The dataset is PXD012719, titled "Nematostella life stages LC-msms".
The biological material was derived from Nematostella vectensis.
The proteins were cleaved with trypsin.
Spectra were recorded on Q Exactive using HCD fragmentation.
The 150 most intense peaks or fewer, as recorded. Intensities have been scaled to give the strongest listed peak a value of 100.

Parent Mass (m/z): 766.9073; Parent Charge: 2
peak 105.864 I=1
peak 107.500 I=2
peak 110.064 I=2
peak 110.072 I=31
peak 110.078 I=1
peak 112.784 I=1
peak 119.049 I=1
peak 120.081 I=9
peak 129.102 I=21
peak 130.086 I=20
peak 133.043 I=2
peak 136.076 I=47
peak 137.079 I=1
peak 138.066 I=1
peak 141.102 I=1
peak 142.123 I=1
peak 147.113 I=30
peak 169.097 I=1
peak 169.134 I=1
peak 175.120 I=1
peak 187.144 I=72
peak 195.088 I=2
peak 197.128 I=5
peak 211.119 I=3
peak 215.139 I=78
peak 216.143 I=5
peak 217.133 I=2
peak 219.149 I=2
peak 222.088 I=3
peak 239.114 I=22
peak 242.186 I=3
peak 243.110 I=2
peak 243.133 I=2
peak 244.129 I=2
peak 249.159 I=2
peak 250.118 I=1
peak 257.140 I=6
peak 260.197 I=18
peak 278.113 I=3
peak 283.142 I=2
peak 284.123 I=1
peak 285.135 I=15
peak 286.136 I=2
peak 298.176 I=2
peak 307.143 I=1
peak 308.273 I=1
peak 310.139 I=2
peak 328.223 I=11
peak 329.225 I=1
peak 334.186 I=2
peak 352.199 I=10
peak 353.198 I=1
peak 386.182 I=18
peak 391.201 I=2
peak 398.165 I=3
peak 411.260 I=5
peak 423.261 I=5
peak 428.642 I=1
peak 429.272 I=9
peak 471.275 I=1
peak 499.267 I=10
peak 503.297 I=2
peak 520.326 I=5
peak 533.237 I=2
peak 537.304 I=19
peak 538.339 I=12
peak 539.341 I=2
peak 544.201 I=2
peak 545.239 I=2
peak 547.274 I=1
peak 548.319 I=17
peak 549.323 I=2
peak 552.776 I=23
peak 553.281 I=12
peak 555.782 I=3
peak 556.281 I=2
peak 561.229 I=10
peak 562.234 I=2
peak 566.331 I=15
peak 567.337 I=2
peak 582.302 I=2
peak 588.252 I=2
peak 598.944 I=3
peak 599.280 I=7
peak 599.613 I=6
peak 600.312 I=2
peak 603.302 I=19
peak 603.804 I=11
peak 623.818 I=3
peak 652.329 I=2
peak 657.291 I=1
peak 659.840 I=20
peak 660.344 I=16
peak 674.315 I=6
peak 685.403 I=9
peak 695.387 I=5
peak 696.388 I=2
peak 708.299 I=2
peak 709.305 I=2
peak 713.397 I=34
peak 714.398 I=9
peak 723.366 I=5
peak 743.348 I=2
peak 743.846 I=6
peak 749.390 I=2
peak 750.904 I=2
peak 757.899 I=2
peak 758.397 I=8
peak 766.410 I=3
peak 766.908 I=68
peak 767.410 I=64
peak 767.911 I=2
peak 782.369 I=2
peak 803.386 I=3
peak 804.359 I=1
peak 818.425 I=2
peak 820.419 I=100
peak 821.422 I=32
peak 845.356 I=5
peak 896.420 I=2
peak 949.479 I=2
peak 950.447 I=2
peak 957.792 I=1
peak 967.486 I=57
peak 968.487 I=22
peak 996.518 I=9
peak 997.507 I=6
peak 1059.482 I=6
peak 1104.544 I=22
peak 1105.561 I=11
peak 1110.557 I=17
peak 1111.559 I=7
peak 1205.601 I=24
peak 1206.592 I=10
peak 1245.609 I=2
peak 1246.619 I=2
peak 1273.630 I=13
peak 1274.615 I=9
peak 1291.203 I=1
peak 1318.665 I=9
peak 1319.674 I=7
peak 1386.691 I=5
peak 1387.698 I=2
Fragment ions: y1 +K 147.113; y2 +I 260.197; y3 +Y 423.261; y4 +N 537.304; y5 +D 652.329; y6 +A 723.366; y7 +P 820.419; y8 +F 967.486; y9 +H 1104.544; y9²⁺ 552.776; y10 +T 1205.601; y10²⁺ 603.302; y11 +I 1318.665; y11²⁺ 659.840; b2 +TI 215.139; b3 +I 328.223; b4 +T 429.272; b5 +H 566.331; b6 +F 713.397; b9 +PAD 996.518; b10 +N 1110.557; b10²⁺ 555.782; b11 +Y 1273.630; b12 +I 1386.691; y1-H2O 129.102; y1-NH3 130.086; y2-H2O 242.186; y7-NH3 803.386; y8-H2O 949.479; b2-H2O 197.128; b4-H2O 411.260; b5-H2O 548.319; b6-H2O 695.387; b10-NH3²⁺ 547.274; a2 187.144; a6 685.403; precursor-H2O²⁺ 757.899; precursor-NH3²⁺ 758.397; precursor²⁺ 766.908; internal PA-CO 141.102; internal PA 169.097; internal TH-CO 211.119; internal TH 239.114; internal NY-CO 250.118; internal HF-CO 257.140; internal NY 278.113; internal PAD 284.123; internal HF 285.135; internal ITH-H2O 334.186; internal ITH 352.199; internal THF 386.182; internal PADN 398.165; internal ITHF 499.267; internal PADNY 561.229; internal PADNYI 674.315; immonium H 110.072; immonium F 120.081; immonium Y 136.076; immonium Y iso1 137.079; b2 iso1 216.143; internal HF iso1 286.136; b3 iso1 329.225; b5-H2O iso1 549.323; y9²⁺ iso1 553.281; b10²⁺ iso1 556.281; internal PADNY iso1 562.234; b5 iso1 567.337; y10²⁺ iso1 603.804; y11²⁺ iso1 660.344; b6-H2O iso1 696.388; b6 iso1 714.398; precursor²⁺ iso1 767.410; precursor²⁺ iso2 767.911; y7 iso1 821.422; y8 iso1 968.487; b10 iso1 1111.559; y11 iso1 1319.674; b12 iso1 1387.698
Best hit: TIITHFPADNYIK (prob. 99%)
Modified residues: none
Elemental formula: C72H109N17O20
Theoretical neutral mass: 1531.8035 Da
Mass error: -2.2 ppm
Share of listed intensity explained: 87%
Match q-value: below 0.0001
From protein: phosphoenolpyruvate carboxykinase (GTP) (NEMVEDRAFT_v1g103590, A7S418)
Residues: 213-225
Neutral mass: 1531.800 Da
Residues the ladder does not order: T1-I2